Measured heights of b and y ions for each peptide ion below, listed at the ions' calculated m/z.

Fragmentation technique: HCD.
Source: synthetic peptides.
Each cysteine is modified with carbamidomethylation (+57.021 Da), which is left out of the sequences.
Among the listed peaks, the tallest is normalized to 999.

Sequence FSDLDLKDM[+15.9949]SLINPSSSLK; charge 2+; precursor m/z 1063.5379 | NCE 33
147.11 / 116 <y1>; 235.11 / 62 <b2>; 260.20 / 100 <y2>; 347.23 / 163 <y3>; 350.13 / 335 <b3>;
434.26 / 177 <y4>; 463.22 / 85 <b4>; 521.29 / 82 <y5>; 578.25 / 410 <b5>; 618.35 / 999 <y6>;
691.33 / 164 <b6>; 718.38 / 118 <y13²⁺>; 732.39 / 640 <y7>; 774.92 / 236 <y14²⁺>; 819.42 / 88 <b7>;
832.43 / 94 <y15²⁺>; 845.47 / 255 <y8>; 888.97 / 109 <y16²⁺>; 934.45 / 199 <b8>; 946.49 / 43 <y17²⁺>;
958.56 / 151 <y9>; 990.00 / 17 <y18²⁺>; 1045.59 / 225 <y10>; 1081.49 / 58 <b9>; 1168.52 / 36 <b10>;
1192.62 / 103 <y11>; 1281.60 / 46 <b11>; 1307.65 / 247 <y12>; 1394.69 / 74 <b12>; 1435.75 / 133 <y13>;
1508.73 / 89 <b13>; 1548.83 / 52 <y14>

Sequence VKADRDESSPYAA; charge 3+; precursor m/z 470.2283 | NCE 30
161.09 / 550 <y2>; 228.17 / 48 <b2>; 299.21 / 10 <b3>; 324.16 / 12 <y3>; 343.19 / 7 <b6²⁺>;
407.71 / 12 <b7²⁺>; 451.22 / 36 <b8²⁺>; 494.74 / 999 <b9²⁺>; 508.24 / 17 <y5>; 543.26 / 891 <b10²⁺>;
624.80 / 614 <b11²⁺>; 660.31 / 140 <b12²⁺>; 685.36 / 20 <b6>; 814.41 / 25 <b7>; 901.44 / 23 <b8>;
988.47 / 204 <b9>; 1248.59 / 29 <b11>

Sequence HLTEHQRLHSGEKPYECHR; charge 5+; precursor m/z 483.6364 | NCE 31
175.12 / 673 <y1>; 251.15 / 574 <b2>; 309.65 / 189 <b5²⁺>; 312.18 / 251 <y2>; 384.87 / 352 <b9³⁺>;
431.19 / 455 <y6²⁺>; 451.73 / 234 <b7²⁺>; 472.21 / 999 <y3>; 508.28 / 225 <b8²⁺>; 588.27 / 375 <y9²⁺>;
599.63 / 622 <y14³⁺>; 601.25 / 711 <y4>; 631.78 / 573 <y10²⁺>; 645.31 / 299 <y15³⁺>; 688.33 / 237 <y16³⁺>;
764.31 / 421 <y5>; 861.37 / 750 <y6>

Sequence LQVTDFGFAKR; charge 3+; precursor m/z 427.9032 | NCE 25
175.12 / 86 <y1>; 242.15 / 318 <b2>; 363.21 / 190 <y6²⁺>; 420.72 / 93 <y7²⁺>; 471.25 / 330 <y8²⁺>;
520.78 / 999 <y9²⁺>; 578.34 / 167 <y5>; 584.81 / 173 <y10²⁺>; 725.41 / 89 <y6>; 840.44 / 121 <y7>

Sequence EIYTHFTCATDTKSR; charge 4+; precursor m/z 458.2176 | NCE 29
175.12 / 78 <y1>; 246.15 / 797 <y4²⁺>; 262.15 / 262 <y2>; 303.66 / 95 <y5²⁺>; 354.19 / 193 <y6²⁺>;
389.71 / 132 <y7²⁺>; 390.25 / 114 <y3>; 441.88 / 916 <y11³⁺>; 469.72 / 342 <y8²⁺>; 475.56 / 747 <y12³⁺>;
491.29 / 281 <y4>; 520.25 / 188 <y9²⁺>; 529.91 / 999 <y13³⁺>; 593.78 / 531 <y10²⁺>; 606.32 / 373 <y5>;
662.31 / 254 <y11²⁺>; 707.37 / 317 <y6>; 712.83 / 35 <y12²⁺>; 778.41 / 197 <y7>; 938.44 / 46 <y8>

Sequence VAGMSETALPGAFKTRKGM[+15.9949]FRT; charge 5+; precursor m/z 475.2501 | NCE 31
120.07 / 35 <y1>; 171.11 / 56 <b2>; 228.13 / 72 <b3>; 276.17 / 7 <y2>; 314.15 / 6 <y5²⁺>;
338.18 / 3 <y8³⁺>; 359.17 / 18 <b4>; 429.90 / 13 <y10³⁺>; 446.21 / 16 <b5>; 453.58 / 16 <y11³⁺>;
456.25 / 16 <y7²⁺>; 472.59 / 67 <y12³⁺>; 504.94 / 999 <y13³⁺>; 506.77 / 33 <y8²⁺>; 542.64 / 102 <y14³⁺>;
566.32 / 21 <y15³⁺>; 570.82 / 34 <y9²⁺>; 600.00 / 17 <y16³⁺>; 644.35 / 61 <y10²⁺>; 679.87 / 39 <y11²⁺>;
708.38 / 176 <y12²⁺>; 747.33 / 20 <b8>; 756.91 / 410 <y13²⁺>; 813.45 / 36 <y14²⁺>; 848.97 / 13 <y15²⁺>

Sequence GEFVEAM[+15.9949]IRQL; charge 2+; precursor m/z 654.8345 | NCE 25
132.10 / 6 <y1>; 187.07 / 159 <b2>; 260.16 / 76 <y2>; 334.14 / 609 <b3>; 374.21 / 7 <y6²⁺>;
416.26 / 279 <y3>; 433.21 / 187 <b4>; 438.73 / 18 <y7²⁺>; 488.27 / 99 <y8²⁺>; 525.26 / 32 <b9²⁺>;
529.35 / 175 <y4>; 561.80 / 231 <y9²⁺>; 562.25 / 53 <b5>; 589.29 / 50 <b10²⁺>; 633.29 / 55 <b6>;
676.38 / 214 <y5>; 747.42 / 540 <y6>; 780.32 / 62 <b7>; 876.46 / 999 <y7>; 893.41 / 47 <b8>;
975.53 / 327 <y8>; 1049.51 / 137 <b9>; 1122.60 / 85 <y9>; 1177.57 / 11 <b10>

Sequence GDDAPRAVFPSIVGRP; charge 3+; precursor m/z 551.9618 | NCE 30
116.07 / 181 <y1>; 173.06 / 120 <b2>; 288.08 / 189 <b3>; 329.19 / 517 <y3>; 363.22 / 989 <y7²⁺>;
391.69 / 136 <b8²⁺>; 428.26 / 705 <y4>; 436.75 / 167 <y8²⁺>; 513.75 / 233 <b10²⁺>; 541.35 / 327 <y5>;
628.38 / 893 <y6>; 648.38 / 396 <y12²⁺>; 683.31 / 151 <b7>; 683.90 / 201 <y13²⁺>; 725.43 / 871 <y7>;
741.41 / 152 <y14²⁺>; 782.38 / 872 <b8>; 929.45 / 999 <b9>

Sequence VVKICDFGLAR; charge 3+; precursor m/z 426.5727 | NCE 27
175.12 / 83 <y1>; 180.12 / 18 <y3²⁺>; 199.14 / 120 <b2>; 208.63 / 6 <y4²⁺>; 246.16 / 153 <y2>;
282.17 / 28 <y5²⁺>; 300.68 / 8 <b5²⁺>; 327.24 / 15 <b3>; 358.19 / 58 <b6²⁺>; 359.24 / 128 <y3>;
416.26 / 802 <y4>; 419.70 / 23 <y7²⁺>; 431.73 / 5 <b7²⁺>; 440.32 / 30 <b4>; 476.24 / 23 <y8²⁺>;
540.29 / 999 <y9²⁺>; 563.33 / 253 <y5>; 589.82 / 707 <y10²⁺>; 600.35 / 32 <b5>; 678.36 / 130 <y6>;
715.38 / 188 <b6>; 838.39 / 325 <y7>; 862.45 / 6 <b7>; 919.47 / 17 <b8>; 951.47 / 339 <y8>;
1079.57 / 5 <y9>

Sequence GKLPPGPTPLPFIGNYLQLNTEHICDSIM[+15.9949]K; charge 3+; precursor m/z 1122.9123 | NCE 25
147.11 / 338 <y1>; 186.12 / 409 <b2>; 294.15 / 882 <y2>; 299.21 / 493 <b3>; 396.26 / 283 <b4>;
494.26 / 999 <y4>; 550.33 / 230 <b6>; 609.29 / 406 <y5>; 682.30 / 381 <y11²⁺>; 738.84 / 342 <y12²⁺>;
743.92 / 473 <b15²⁺>; 769.32 / 327 <y6>; 825.46 / 514 <b16²⁺>; 882.00 / 592 <b17²⁺>; 958.57 / 458 <b10>;
1019.46 / 479 <y8>; 1059.59 / 289 <b20²⁺>; 1148.51 / 399 <y9>; 1249.56 / 423 <y10>; 1299.71 / 531 <b24²⁺>;
1363.60 / 425 <y11>; 1409.20 / 216 <y24²⁺>; 1437.24 / 858 <b26²⁺>; 1437.71 / 981 <y25²⁺>; 1476.68 / 462 <y12>;
1480.75 / 281 <b27²⁺>; 1486.24 / 877 <y26²⁺>; 1534.76 / 798 <y27²⁺>

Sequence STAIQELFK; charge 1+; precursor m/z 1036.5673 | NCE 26
260.12 / 164 <b3>; 373.21 / 202 <b4>; 407.27 / 332 <y3>; 501.27 / 217 <b5>; 536.31 / 517 <y4>;
630.31 / 999 <b6>; 664.37 / 591 <y5>; 743.39 / 581 <b7>; 777.45 / 236 <y6>; 848.49 / 179 <y7>;
890.46 / 407 <b8>

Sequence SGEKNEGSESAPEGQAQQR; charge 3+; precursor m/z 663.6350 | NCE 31
145.06 / 28 <b2>; 175.12 / 26 <y1>; 274.10 / 30 <b3>; 303.18 / 38 <y2>; 395.17 / 24 <b8²⁺>;
402.20 / 7 <b4>; 431.24 / 48 <y3>; 457.23 / 999 <y8²⁺>; 459.69 / 54 <b9²⁺>; 492.75 / 77 <y9²⁺>;
502.27 / 104 <y4>; 503.21 / 86 <b10²⁺>; 516.24 / 36 <b5>; 538.73 / 14 <b11²⁺>; 587.25 / 10 <b12²⁺>;
630.33 / 43 <y5>; 645.28 / 56 <b6>; 687.35 / 302 <y6>; 702.31 / 42 <b7>; 789.34 / 50 <b8>;
816.40 / 138 <y7>; 913.45 / 904 <y8>; 918.38 / 57 <b9>; 984.49 / 38 <y9>; 1005.41 / 46 <b10>;
1071.52 / 28 <y10>; 1076.45 / 148 <b11>

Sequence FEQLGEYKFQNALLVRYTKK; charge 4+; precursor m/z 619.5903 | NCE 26
147.11 / 103 <y1>; 277.12 / 415 <b2>; 405.18 / 284 <b3>; 518.26 / 91 <b4>; 536.99 / 28 <y13³⁺>;
539.32 / 22 <y4>; 591.35 / 188 <y14³⁺>; 634.36 / 60 <y15³⁺>; 653.37 / 865 <y16³⁺>; 667.40 / 48 <y11²⁺>;
691.06 / 538 <y17³⁺>; 733.75 / 999 <y18³⁺>; 740.94 / 68 <y12²⁺>; 776.76 / 240 <y19³⁺>; 777.08 / 304 <b19³⁺>;
979.55 / 44 <y16²⁺>

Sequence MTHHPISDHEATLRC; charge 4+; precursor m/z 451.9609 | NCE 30
179.05 / 262 <y1>; 233.10 / 70 <b2>; 307.14 / 54 <b8³⁺>; 335.15 / 218 <y2>; 352.83 / 70 <b9³⁺>;
370.15 / 150 <b3>; 395.84 / 74 <b10³⁺>; 433.54 / 248 <y11³⁺>; 443.71 / 311 <y7²⁺>; 448.23 / 392 <y3>;
460.21 / 98 <b8²⁺>; 479.23 / 212 <y12³⁺>; 501.23 / 48 <y8²⁺>; 507.21 / 142 <b4>; 524.92 / 264 <y13³⁺>;
528.74 / 123 <b9²⁺>; 544.74 / 442 <y9²⁺>; 549.28 / 660 <y4>; 558.60 / 459 <y14³⁺>; 601.29 / 232 <y10²⁺>;
620.32 / 967 <y5>; 649.81 / 999 <y11²⁺>; 679.30 / 90 <b12²⁺>; 718.34 / 328 <y12²⁺>; 749.36 / 425 <y6>;
886.42 / 88 <y7>; 919.41 / 74 <b8>; 1001.45 / 50 <y8>; 1088.48 / 164 <y9>; 1201.56 / 67 <y10>